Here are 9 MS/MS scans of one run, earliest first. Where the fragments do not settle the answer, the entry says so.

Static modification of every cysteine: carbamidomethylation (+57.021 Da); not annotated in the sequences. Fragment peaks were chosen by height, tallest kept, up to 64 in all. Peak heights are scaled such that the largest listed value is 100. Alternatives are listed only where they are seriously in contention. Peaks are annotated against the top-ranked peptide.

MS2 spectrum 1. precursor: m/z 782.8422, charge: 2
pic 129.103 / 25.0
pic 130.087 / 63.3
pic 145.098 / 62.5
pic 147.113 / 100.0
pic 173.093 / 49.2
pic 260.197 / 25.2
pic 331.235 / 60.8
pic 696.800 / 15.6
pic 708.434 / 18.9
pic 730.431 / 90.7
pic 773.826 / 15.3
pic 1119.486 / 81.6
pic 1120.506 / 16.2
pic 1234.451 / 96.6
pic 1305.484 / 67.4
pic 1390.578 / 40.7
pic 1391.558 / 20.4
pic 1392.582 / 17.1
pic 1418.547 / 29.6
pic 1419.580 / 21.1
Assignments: 147.113 [y1], 1234.451 [b12], 1119.486 [y10], 1305.484 [b13], 130.087 [y1-NH3], 145.098 [a2], 331.235 [y3], 173.093 [b2], 260.197 [y2], 129.103 [y1-H2O], 1392.582 [y13], 696.800 [y13++]
Top hit: TADSASAESNYDALK with a sodium ion in place of a proton (+21.982 Da); the site is not settled - possible, 40%

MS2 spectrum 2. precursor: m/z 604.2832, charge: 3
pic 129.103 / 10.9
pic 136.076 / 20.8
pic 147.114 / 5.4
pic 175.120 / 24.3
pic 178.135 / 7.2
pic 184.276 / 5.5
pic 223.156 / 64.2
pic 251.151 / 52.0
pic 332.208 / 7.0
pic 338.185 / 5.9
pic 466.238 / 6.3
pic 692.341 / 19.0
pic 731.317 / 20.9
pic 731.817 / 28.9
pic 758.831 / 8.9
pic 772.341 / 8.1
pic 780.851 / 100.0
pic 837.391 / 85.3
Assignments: 780.851 [y12++], 837.391 [y13++], 223.156 [a2], 251.151 [b2], 731.817 [y11++ 13C], 175.120 [y1], 731.317 [y11++], 136.076 [imm. Y], 772.341 [y12-NH3++], 332.208 [b3-H2O], 466.238 [y3], 338.185 [y2]
Top hit: HLVTHYNMTPEQYR, carrying a sodium ion in place of a proton (+21.982 Da) at an undetermined site - possible, 40%

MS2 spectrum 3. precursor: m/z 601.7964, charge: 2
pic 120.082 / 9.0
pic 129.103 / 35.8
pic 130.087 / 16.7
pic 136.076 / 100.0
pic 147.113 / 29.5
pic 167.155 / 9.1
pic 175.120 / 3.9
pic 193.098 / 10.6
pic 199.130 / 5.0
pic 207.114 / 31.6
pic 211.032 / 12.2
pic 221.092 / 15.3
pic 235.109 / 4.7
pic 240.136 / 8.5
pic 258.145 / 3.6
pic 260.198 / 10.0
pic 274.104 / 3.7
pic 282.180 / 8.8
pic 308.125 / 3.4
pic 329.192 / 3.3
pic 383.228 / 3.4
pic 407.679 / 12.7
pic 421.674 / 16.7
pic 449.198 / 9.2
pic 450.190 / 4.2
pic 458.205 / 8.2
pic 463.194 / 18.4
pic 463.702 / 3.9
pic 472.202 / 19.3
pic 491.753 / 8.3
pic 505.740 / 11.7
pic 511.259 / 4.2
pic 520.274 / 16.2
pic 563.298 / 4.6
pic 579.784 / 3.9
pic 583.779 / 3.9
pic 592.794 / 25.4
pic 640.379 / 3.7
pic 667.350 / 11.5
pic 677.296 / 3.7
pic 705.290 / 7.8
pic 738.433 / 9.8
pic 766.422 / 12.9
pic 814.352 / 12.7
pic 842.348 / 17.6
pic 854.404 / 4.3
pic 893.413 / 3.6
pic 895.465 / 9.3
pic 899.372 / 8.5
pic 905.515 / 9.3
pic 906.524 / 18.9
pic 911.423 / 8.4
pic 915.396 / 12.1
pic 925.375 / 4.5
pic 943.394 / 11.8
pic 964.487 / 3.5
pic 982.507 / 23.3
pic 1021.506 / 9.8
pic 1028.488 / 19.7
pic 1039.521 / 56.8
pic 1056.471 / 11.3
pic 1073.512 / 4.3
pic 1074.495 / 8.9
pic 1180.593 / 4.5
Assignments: none
Top hit: no reliable match

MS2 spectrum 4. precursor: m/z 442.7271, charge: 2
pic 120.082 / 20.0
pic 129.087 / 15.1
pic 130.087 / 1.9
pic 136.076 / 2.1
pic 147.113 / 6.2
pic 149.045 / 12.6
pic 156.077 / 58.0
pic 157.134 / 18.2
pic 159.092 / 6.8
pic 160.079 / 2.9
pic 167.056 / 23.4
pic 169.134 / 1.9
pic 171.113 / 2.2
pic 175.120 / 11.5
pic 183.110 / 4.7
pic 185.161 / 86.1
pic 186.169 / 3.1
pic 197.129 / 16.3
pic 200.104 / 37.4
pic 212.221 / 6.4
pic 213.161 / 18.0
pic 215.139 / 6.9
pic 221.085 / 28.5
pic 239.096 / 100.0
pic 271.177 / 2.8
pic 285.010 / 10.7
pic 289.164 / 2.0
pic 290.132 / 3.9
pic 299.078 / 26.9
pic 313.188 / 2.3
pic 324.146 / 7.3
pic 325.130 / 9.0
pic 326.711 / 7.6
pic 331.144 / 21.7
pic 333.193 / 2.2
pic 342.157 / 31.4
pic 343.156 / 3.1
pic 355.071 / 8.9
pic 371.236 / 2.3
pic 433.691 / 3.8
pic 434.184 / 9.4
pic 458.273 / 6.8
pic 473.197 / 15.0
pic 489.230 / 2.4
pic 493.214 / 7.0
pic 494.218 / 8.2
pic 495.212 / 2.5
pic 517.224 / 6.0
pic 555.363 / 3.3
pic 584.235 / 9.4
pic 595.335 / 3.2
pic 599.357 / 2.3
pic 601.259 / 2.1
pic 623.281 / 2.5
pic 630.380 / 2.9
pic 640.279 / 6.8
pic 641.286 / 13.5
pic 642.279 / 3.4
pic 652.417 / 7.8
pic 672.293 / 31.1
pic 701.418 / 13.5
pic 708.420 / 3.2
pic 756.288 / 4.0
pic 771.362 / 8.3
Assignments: 156.077 [y1], 342.157 [y2], 672.293 [y5], 331.144 [internal-AQM], 213.161 [b2], 473.197 [y3], 584.235 [y4-NH3], 771.362 [y6], 324.146 [y2-H2O], 159.092 [imm. W], 517.224 [internal-AQMW], 601.259 [y4]
Top hit: IVAQMWH - confident, 99%
Species: Brucella abortus

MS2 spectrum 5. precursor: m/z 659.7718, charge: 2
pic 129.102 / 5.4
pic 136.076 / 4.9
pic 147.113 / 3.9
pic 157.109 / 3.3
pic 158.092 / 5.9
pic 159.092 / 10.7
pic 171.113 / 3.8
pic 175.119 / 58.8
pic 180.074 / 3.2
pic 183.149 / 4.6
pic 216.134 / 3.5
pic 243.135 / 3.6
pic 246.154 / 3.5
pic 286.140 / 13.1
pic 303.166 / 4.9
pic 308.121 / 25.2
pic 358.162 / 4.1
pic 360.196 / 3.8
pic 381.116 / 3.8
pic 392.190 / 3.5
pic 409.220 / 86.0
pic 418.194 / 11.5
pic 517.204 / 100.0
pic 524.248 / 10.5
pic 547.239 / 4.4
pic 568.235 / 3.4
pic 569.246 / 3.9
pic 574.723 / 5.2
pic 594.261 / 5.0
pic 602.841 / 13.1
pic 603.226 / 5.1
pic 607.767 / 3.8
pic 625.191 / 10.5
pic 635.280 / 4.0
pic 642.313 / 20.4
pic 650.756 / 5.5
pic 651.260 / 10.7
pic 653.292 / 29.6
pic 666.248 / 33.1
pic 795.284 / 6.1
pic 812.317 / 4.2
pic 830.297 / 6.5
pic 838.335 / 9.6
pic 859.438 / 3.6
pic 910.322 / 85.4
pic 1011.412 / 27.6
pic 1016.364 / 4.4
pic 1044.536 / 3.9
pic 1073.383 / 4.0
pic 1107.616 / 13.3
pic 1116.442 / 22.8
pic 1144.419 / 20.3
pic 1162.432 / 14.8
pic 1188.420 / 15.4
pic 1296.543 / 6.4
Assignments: 409.220 [y3], 910.322 [b8], 175.119 [y1], 666.248 [b6], 653.292 [y5], 1011.412 [y8], 308.121 [b3], 1144.419 [b10], 1188.420 [y10-NH3], 651.260 [precursor-NH3++], 159.092 [imm. W], 524.248 [y4], 795.284 [b7], 158.092 [y1-NH3], 650.756 [precursor-H2O++], 574.723 [y9++], 603.226 [y10++], 136.076 [imm. Y], 635.280 [y5-H2O], 1073.383 [b9], 171.113 [b2], 381.116 [internal-GD(na)W], 246.154 [y2], 392.190 [y3-NH3], 157.109 [y1-H2O]
Top hit: IGDWGDEDYAR + a sodium ion in place of a proton (+21.982 Da) (site open) - probable, 90%
Species: Brucella abortus

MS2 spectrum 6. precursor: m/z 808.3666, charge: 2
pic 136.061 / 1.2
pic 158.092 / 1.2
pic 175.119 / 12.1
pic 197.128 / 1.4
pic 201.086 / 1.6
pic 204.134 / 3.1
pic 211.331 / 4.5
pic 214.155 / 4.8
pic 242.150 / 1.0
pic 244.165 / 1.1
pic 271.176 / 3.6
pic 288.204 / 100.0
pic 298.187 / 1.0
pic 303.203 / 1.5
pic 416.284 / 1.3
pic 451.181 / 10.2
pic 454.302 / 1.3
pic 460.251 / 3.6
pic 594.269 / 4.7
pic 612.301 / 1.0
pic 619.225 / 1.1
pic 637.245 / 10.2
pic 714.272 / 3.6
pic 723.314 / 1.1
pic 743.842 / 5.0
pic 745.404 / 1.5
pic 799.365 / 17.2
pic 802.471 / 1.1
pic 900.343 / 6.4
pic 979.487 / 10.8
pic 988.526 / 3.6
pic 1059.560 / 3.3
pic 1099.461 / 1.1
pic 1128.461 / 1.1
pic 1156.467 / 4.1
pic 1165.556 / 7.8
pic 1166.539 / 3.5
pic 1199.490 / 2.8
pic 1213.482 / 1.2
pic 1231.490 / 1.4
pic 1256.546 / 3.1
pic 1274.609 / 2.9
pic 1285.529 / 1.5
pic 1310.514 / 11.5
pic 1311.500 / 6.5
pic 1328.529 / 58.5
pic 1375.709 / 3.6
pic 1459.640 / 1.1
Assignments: 288.204 [y2], 1328.529 [b12], 799.365 [precursor-H2O++], 175.119 [y1], 1310.514 [b12-H2O], 979.487 [y8], 451.181 [b4], 637.245 [b6], 1165.556 [y10], 1311.500 [b12-NH3], 743.842 [y13++], 1156.467 [b10], 460.251 [y4], 271.176 [y2-NH3], 201.086 [b2], 1285.529 [y11-NH3], 158.092 [y1-NH3]
Top hit: EAIDADYQVEGDLR and a sodium ion in place of a proton (+21.982 Da), position not fixed by the fragments - probable, 90%
Species: Brucella abortus

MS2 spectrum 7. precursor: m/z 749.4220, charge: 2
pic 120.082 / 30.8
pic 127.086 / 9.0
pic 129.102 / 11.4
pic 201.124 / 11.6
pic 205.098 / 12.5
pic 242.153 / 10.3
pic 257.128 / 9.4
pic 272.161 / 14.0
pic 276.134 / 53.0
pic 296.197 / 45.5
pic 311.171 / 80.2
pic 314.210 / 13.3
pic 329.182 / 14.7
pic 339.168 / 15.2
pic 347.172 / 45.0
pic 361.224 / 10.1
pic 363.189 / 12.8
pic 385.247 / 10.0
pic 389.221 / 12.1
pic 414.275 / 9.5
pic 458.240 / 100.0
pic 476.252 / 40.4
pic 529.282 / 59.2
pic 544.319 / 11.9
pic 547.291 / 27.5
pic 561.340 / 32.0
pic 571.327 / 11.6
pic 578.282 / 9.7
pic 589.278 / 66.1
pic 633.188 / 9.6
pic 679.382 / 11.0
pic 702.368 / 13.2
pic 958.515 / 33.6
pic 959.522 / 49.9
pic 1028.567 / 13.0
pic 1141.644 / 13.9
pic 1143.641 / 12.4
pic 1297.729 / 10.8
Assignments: 589.278 [y5], 339.168 [b4-NH3], 1141.644 [y10], 702.368 [y6], 1028.567 [y9], 363.189 [y3], 571.327 [y10++], 129.102 [y1-H2O], 679.382 [b7-NH3], 1297.729 [y12], 257.128 [b3]
Top hit: QAGVLNLVLPESEK picked at isotope +1 - confident, 99%
Species: Brucella abortus

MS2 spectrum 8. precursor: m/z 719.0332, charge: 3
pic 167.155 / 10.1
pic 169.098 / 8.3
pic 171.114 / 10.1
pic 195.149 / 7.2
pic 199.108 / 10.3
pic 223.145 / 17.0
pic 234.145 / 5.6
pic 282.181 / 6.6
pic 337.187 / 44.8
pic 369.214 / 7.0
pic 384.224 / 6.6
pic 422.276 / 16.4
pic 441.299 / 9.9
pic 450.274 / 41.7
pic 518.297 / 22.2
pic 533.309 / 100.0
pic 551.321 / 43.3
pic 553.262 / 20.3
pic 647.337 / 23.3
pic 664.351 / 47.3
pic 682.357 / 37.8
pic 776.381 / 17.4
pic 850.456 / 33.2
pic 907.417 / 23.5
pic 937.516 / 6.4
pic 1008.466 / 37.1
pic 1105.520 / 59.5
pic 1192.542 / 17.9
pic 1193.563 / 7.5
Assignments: none
Top hit: no reliable match

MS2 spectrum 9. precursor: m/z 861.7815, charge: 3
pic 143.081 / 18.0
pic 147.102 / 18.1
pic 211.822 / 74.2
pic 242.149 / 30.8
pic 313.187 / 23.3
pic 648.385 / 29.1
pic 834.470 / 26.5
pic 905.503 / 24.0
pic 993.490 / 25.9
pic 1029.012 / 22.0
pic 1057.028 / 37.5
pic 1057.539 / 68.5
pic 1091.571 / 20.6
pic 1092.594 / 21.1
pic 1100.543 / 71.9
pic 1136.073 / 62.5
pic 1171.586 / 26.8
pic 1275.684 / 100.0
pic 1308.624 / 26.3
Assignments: 1275.684 [y11], 1100.543 [y21++], 1057.539 [y20++ 13C], 1136.073 [y22++], 1057.028 [y20++], 242.149 [b3], 648.385 [y5], 1171.586 [y23++], 834.470 [y6], 1308.624 [b15], 905.503 [y7], 313.187 [b4], 143.081 [b2]
Top hit: AAVAASGASATVLTDPSSVAWVFNIR and a sodium ion in place of a proton (+21.982 Da), position not fixed by the fragments - possible, 40%

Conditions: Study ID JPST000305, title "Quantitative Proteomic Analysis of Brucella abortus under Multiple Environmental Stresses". Organism of origin: Brucella abortus. Recorded for this sample: strain: 104-M; material: cells. Proteins were proteolysed with trypsin. Which instrument? Q Exactive.